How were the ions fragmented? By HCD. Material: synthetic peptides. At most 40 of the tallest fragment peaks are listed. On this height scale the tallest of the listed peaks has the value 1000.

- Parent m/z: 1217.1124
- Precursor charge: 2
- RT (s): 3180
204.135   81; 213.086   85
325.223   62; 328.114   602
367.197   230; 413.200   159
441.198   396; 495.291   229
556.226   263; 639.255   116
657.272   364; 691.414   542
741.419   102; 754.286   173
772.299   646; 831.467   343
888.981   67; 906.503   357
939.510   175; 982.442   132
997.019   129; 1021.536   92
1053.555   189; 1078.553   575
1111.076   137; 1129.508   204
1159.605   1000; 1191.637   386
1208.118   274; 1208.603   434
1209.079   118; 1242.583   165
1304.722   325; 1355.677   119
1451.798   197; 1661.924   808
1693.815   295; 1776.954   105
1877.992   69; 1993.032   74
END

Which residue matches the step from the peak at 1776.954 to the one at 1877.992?
A difference of 101.038 is observed; it matches threonine (T), residue mass 101.048.

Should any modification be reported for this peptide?
No, none to report.

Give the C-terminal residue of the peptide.
K (lysine).

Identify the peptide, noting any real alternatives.
DPDIDTDPLFLLGDSQPVKYGK (prob. 99%)

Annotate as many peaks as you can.
204.14 is y2, 213.09 is b2, 325.22 is int(PVK), 328.11 is b3, 367.20 is y3, 413.20 is a4, 441.20 is b4, 495.29 is y4, 556.23 is b5, 639.26 is b6-H2O, 657.27 is b6, 691.41 is y6, 754.29 is b7-H2O, 772.30 is b7, 831.47 is y15++, 888.98 is y16++, 906.50 is y8, 939.51 is y17++, 982.44 is b9, 997.02 is y18++, 1021.54 is y9, 1053.56 is y19++, 1078.55 is y10, 1111.08 is y20++, 1129.51 is b10, 1159.61 is y21++, 1191.64 is y11, 1208.12 is prec-H2O++, 1208.60 is prec-NH3++, 1242.58 is b11, 1304.72 is y12, 1355.68 is b12, 1451.80 is y13, 1661.92 is y15, 1776.95 is y16, 1877.99 is y17, 1993.03 is y18

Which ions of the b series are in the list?
b2, b3, b4, b5, b6, b7, b9, b10, b11 and b12.